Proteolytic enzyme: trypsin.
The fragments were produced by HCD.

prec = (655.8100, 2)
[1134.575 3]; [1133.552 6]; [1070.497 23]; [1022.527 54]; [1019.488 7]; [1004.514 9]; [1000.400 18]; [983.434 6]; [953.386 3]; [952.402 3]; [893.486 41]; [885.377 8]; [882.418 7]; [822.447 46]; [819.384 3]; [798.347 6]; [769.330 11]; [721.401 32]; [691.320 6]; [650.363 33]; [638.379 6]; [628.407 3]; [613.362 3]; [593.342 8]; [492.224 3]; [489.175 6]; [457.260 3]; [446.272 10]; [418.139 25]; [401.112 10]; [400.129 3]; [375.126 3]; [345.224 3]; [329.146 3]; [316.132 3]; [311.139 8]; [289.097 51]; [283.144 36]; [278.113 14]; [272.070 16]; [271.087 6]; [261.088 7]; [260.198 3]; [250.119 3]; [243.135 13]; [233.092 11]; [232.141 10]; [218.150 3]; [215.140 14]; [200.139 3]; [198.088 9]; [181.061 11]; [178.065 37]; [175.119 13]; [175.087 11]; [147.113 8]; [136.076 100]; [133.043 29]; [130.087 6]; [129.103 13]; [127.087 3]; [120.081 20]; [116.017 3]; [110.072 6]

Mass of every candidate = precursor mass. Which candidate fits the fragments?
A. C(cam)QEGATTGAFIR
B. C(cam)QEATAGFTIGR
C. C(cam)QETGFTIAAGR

C(cam)QEATAGFTIGR, choice B. b and y ions matched in the spectrum: 5 for A, 13 for B and 6 for C.

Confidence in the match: 99%
Peak assignments: 1022.527 = y10, 289.097 = b2, 822.447 = y8, 893.486 = y9, 650.363 = y6, 721.401 = y7, 133.043 = a1, 418.139 = b3, 120.081 = F immonium, 272.070 = b2-NH3, 215.140 = int. TI, 175.119 = y1, 232.141 = y2, 401.112 = b3-NH3, 446.272 = y4, 1004.514 = y10-H2O, 593.342 = y5, 1133.552 = y11-NH3, 271.087 = b2-H2O, 489.175 = b4, 345.224 = y3, 329.146 = int. QEA, 400.129 = b3-H2O